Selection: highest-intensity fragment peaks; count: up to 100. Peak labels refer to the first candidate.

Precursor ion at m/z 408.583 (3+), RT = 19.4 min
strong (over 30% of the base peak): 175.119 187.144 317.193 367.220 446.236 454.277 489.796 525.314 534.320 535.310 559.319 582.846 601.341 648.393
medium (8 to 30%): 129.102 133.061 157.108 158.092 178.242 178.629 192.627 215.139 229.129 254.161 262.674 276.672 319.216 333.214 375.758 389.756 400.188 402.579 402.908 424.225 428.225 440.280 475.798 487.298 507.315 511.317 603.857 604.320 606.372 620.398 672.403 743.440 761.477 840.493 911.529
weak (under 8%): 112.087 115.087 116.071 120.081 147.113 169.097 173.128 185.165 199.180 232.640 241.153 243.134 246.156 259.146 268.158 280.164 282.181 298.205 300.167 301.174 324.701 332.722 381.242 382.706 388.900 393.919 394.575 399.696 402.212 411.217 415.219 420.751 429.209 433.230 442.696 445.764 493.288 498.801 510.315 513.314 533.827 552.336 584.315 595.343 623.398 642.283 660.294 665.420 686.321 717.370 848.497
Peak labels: 175.119 -> y1 | 246.156 -> y2 | 317.193 -> y3 | 446.236 -> y4 | 559.319 -> y5 | 280.164 -> y5++ | 672.403 -> y6 | 743.440 -> y7 | 840.493 -> y8 | 420.751 -> y8++ | 911.529 -> y9 | 534.320 -> y10++ | 157.108 -> b2++ | 192.627 -> b3++ | 241.153 -> b4++ | 552.336 -> b5 | 276.672 -> b5++ | 665.420 -> b6 | 333.214 -> b6++ | 389.756 -> b7++ | 454.277 -> b8++ | 489.796 -> b9++ | 525.314 -> b10++ | 158.092 -> y1-NH3 | 229.129 -> y2-NH3 | 300.167 -> y3-NH3 | 428.225 -> y4-H2O | 429.209 -> y4-NH3 | 367.220 -> b3-NH3 | 232.640 -> b4-NH3++ | 535.310 -> b5-NH3 | 268.158 -> b5-NH3++ | 648.393 -> b6-NH3 | 324.701 -> b6-NH3++ | 761.477 -> b7-NH3 | 381.242 -> b7-NH3++ | 445.764 -> b8-NH3++ | 402.579 -> p-H2O+++ | 402.908 -> p-NH3+++ | 169.097 -> internal-AP | 215.139 -> internal-LE-CO | 243.134 -> internal-LE | 282.181 -> internal-PAL | 595.343 -> internal-PALLEA | 112.087 -> imm(R-NH3)
What it could be:
  RRAPALLEAAR (prob. 99%)
Modified residues: none; Chemical formula: C52H94N20O14; Share of listed intensity explained: 64%; Protein: PiggyBac transposable element-derived protein 5 (PGBD5, Q8N414)

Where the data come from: Species sampled: Homo sapiens. Digestion enzyme: trypsin. Fragmentation: HCD; instrument: Orbitrap Fusion Lumos.